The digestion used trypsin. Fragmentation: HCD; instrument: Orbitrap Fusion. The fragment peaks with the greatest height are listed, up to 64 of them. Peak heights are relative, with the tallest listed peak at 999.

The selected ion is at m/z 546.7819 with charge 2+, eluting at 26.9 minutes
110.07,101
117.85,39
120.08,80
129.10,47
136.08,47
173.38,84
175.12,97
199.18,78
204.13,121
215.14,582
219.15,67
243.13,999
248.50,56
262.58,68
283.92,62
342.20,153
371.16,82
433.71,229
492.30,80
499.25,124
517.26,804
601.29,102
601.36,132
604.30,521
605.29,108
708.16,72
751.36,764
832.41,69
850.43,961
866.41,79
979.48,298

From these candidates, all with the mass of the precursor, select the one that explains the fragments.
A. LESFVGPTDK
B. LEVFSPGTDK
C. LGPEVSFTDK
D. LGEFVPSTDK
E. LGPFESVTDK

Selected: B, LEVFSPGTDK. How many b and y ions does each candidate match? 4 for A, 7 for B, 1 for C, 1 for D and 1 for E.

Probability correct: 99%
Peak labels:
- 517.26: y5
- 604.30: y6
- 751.36: y7
- 850.43: y8
- 979.48: y9
- 243.13: b2
- 342.20: b3
- 129.10: y1-H2O
- 499.25: y5-H2O
- 215.14: a2
- 371.16: int. PGTD
- 120.08: Imm-F